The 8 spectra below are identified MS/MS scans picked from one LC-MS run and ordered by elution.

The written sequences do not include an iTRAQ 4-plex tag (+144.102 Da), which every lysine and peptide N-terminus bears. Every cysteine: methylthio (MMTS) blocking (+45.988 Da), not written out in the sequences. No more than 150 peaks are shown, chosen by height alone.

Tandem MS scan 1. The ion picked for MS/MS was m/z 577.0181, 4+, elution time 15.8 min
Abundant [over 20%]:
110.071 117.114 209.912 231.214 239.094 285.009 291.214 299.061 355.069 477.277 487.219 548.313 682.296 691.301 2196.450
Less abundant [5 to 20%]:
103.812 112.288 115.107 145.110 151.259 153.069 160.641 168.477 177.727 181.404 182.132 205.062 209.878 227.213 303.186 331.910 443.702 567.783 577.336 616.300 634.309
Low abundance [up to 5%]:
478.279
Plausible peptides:
#1 DTTTAHDSYSTGAM(+15.99)GTAGEK [good]
Elemental formula: C88[13C]6H149N25[15N]2O38S | Residues whose order the peaks leave open: D1-A5, H6-D7, Y9-G12, A13-T16, G18-E19
Peaks accounted for: 291.214 y1+ +K, 477.277 y3+ +GE, 548.313 y4+ +A, 634.309 b5+, 443.702 b7++ +HD, 487.219 b8++ +S, 691.301 b12++, 616.300 b5-H2O+, 682.296 b12-H2O++, 110.071 H immonium, 145.110 intact tag, 115.107 reporter ion, 117.114 reporter ion, 478.279 y3+ M+1

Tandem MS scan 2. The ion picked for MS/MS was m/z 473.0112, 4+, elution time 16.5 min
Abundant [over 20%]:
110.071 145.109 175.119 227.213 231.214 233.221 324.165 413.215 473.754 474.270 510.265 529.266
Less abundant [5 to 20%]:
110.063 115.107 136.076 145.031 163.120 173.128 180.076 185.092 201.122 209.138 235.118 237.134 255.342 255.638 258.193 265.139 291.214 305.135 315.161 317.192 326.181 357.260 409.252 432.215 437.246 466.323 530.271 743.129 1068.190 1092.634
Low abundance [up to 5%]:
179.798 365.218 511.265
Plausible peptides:
#1 LVHPDKNPGNPDAAR [firm]
Elemental formula: C76[13C]6H133N25[15N]2O24 | Residues whose order the peaks leave open: H3-N7, P8-N10
Peaks accounted for: 175.119 y1+ +R, 317.192 y3+ +AA, 432.215 y4+ +D, 529.266 y5+ +P, 265.139 y5++, 258.193 b1+ +L, 357.260 b2+ +V, 1092.634 b7+, 466.323 a3+, 110.071 H immonium, 145.109 intact tag, 115.107 reporter ion, 530.271 y5+ M+1

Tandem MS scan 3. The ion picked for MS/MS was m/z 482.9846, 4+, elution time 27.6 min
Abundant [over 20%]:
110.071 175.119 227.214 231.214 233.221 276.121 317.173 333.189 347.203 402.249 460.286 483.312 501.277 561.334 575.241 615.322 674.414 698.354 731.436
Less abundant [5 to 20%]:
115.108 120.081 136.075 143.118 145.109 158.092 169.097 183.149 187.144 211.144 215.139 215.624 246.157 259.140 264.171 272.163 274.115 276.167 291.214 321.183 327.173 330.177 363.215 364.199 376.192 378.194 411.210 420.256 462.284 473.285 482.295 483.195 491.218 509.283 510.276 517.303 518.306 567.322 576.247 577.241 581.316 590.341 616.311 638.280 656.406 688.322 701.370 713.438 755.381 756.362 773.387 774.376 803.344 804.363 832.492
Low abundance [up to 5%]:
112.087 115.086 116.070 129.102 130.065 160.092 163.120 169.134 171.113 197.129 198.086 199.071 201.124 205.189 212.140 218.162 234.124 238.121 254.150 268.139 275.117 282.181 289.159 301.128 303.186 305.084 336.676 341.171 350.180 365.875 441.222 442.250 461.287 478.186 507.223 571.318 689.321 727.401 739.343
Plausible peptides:
#1 AFVQHYYHTFDSNR [good]
Elemental formula: C86[13C]3H121N24[15N]O24 | Residues whose order the peaks leave open: A1-F2, Y6-H8
Peaks accounted for: 175.119 y1+ +R, 289.159 y2+ +N, 376.192 y3+ +S, 491.218 y4+ +D, 638.280 y5+ +F, 739.343 y6+ +T, 363.215 b2+ +AF, 462.284 b3+ +V, 590.341 b4+ +Q, 727.401 b5+ +H, 364.199 b5++, 158.092 y1-NH3+, 110.071 H immonium, 112.087 R-NH3 immonium, 120.081 F immonium, 136.075 Y immonium, 145.109 intact tag, 115.108 reporter ion
Likely also present: TSPANTGLTLATR [z=3] - 276.167 y2+, 333.189 b2+, 347.203 y3+, 460.286 y4+, 501.277 b4+, 561.334 y5+, 615.322 b5+, 674.414 y6+, 731.436 y7+, 773.387 b7+, 832.492 y8+

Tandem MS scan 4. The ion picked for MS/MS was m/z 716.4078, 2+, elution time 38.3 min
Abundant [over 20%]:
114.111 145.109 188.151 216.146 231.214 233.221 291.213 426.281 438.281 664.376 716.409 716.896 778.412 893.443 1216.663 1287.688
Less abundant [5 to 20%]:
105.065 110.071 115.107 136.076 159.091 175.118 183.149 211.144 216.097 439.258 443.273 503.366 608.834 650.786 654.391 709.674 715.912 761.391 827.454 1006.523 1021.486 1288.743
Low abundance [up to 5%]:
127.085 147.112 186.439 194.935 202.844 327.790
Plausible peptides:
#1 APLIDNPEFK [firm]
Elemental formula: C61[13C]6H106N14[15N]2O18 | Residues whose order the peaks leave open: P2-L3, P7-E8
Peaks accounted for: 291.213 y1+ +K, 438.281 y2+ +F, 664.376 y4+ +PE, 778.412 y5+ +N, 893.443 y6+ +D, 1006.523 y7+ +I, 1216.663 y9+ +PL, 608.834 y9++, 216.146 b1+ +A, 426.281 b3+ +PL, 654.391 b5+ +ID, 761.391 y5-NH3+, 188.151 a1+, 716.409 p++, 183.149 internal PL-CO, 211.144 internal PL, 145.109 intact tag, 114.111 reporter ion, 115.107 reporter ion

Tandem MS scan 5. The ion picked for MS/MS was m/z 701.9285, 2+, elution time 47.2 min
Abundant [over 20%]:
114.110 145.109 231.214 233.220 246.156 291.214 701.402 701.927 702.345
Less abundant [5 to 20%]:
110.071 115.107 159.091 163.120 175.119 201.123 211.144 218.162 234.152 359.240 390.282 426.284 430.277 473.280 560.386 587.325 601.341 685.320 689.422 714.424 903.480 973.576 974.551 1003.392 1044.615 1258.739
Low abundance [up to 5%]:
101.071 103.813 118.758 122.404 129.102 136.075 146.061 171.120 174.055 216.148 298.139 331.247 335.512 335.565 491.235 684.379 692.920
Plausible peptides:
#1 TIAGNLEGLVK [firm]
Elemental formula: C57[13C]6H111N15[15N]2O18 | Residues whose order the peaks leave open: G4-N5, G8-L9
Peaks accounted for: 291.214 y1+ +K, 390.282 y2+ +V, 560.386 y4+ +GL, 689.422 y5+ +E, 973.576 y8+ +GNL, 1044.615 y9+ +A, 246.156 b1+ +T, 359.240 b2+ +I, 430.277 b3+ +A, 601.341 b5+ +GN, 714.424 b6+ +L, 218.162 a1+, 331.247 a2+, 692.920 p-H2O++, 701.927 p++, 145.109 intact tag, 114.110 reporter ion, 115.107 reporter ion

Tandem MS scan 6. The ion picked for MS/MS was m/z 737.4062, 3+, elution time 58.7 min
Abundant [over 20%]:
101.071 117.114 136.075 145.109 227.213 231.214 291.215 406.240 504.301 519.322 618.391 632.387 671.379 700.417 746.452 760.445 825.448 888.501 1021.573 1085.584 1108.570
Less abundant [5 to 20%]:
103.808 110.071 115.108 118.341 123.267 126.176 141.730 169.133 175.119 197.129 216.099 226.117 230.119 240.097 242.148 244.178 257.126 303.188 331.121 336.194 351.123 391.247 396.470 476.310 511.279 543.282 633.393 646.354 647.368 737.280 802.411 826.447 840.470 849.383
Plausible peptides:
#1 M(+15.99)VIPVGTYSQDLQVIDK [firm]
Elemental formula: C93[13C]6H164N22[15N]2O30S | Residues whose order the peaks leave open: M1-I3, P4-V5, G6-S9, Q10-L12
Peaks accounted for: 291.215 y1+ +K, 406.240 y2+ +D, 519.322 y3+ +I, 618.391 y4+ +V, 746.452 y5+ +Q, 504.301 b3+ +M(+15.99)VI, 700.417 b5+ +PV, 1108.570 b9+, 1085.584 y8-NH3+, 840.470 b7-H2O+, 476.310 a3+, 331.121 internal SQD, 101.071 Q immonium, 136.075 Y immonium, 145.109 intact tag, 115.108 reporter ion, 117.114 reporter ion
Likely also present: VFLQQQCSPVAM(+15.99)PQSLAR [z=3] - 175.119 y1+, 391.247 b2+, 632.387 b4+, 671.379 y6+, 760.445 b5+, 888.501 b6+

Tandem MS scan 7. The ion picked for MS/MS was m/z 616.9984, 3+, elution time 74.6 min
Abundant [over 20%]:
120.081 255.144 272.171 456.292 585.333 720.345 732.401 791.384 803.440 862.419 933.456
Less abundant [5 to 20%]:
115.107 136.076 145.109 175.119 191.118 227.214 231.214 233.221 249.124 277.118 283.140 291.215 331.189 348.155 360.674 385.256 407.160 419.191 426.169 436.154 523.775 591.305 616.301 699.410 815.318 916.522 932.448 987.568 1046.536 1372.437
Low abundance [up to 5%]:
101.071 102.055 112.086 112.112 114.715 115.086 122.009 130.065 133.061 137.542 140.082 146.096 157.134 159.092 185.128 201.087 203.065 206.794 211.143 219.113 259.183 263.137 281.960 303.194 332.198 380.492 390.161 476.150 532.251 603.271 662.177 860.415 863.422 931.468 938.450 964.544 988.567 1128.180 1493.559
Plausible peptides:
#1 WPYEAAALAFEAIPR [firm]
Elemental formula: C86[13C]3H129N20[15N]O22 | Residues whose order the peaks leave open: P2-Y3
Peaks accounted for: 175.119 y1+ +R, 272.171 y2+ +P, 385.256 y3+ +I, 456.292 y4+ +A, 585.333 y5+ +E, 732.401 y6+ +F, 803.440 y7+ +A, 916.522 y8+ +L, 987.568 y9+ +A, 331.189 b1+ +W, 591.305 b3+ +PY, 720.345 b4+ +E, 791.384 b5+ +A, 862.419 b6+ +A, 933.456 b7+ +A, 1046.536 b8+ +L, 255.144 y2-NH3+, 303.194 a1+, 157.134 internal AL-CO, 185.128 internal AL, 191.118 internal AF-CO, 201.087 internal EA, 211.143 internal IP, 219.113 internal AF, 249.124 internal FE-CO, 277.118 internal FE, 332.198 internal LAF, 348.155 internal AFE, 419.191 internal AFEA, 102.055 E immonium, 112.086 R-NH3 immonium, 120.081 F immonium, 136.076 Y immonium, 159.092 W immonium, 145.109 intact tag, 115.107 reporter ion, 863.422 b6+ M+1, 988.567 y9+ M+1

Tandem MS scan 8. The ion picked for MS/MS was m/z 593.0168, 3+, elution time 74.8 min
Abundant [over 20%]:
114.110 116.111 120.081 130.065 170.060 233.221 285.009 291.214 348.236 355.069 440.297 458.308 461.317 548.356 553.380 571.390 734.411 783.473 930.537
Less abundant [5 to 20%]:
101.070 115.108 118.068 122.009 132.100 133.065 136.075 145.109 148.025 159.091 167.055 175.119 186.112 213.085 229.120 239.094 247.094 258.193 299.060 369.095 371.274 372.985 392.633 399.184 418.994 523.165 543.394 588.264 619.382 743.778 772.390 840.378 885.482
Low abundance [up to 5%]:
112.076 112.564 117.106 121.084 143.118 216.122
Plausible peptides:
#1 LLSLPDFLDASIGK [firm]
Elemental formula: C77[13C]6H137N17[15N]2O23 | Residues whose order the peaks leave open: P5-D6
Peaks accounted for: 291.214 y1+ +K, 348.236 y2+ +G, 461.317 y3+ +I, 548.356 y4+ +S, 619.382 y5+ +A, 734.411 y6+ +D, 258.193 b1+ +L, 371.274 b2+ +L, 458.308 b3+ +S, 571.390 b4+ +L, 783.473 b6+ +PD, 930.537 b7+ +F, 440.297 b3-H2O+, 553.380 b4-H2O+, 543.394 a4+, 213.085 internal PD, 588.264 internal PDFLD, 120.081 F immonium, 145.109 intact tag, 114.110 reporter ion, 115.108 reporter ion, 116.111 reporter ion, 117.106 reporter ion, 121.084 F immonium M+1

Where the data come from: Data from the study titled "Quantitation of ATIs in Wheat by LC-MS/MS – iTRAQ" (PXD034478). Species listed for the study: Triticum aestivum and Triticum turgidum subsp. durum. Experimental condition: material: wholemeal flour (grain); extract: total extractable protein (50% 1-propanol, Tris-HCl, DTT), tryptic peptides; itraq mix: control cultivar (114, 116) and ATI-silenced line (115, 117). The protease here was trypsin. The experiment used Q Exactive HF as its mass spectrometer.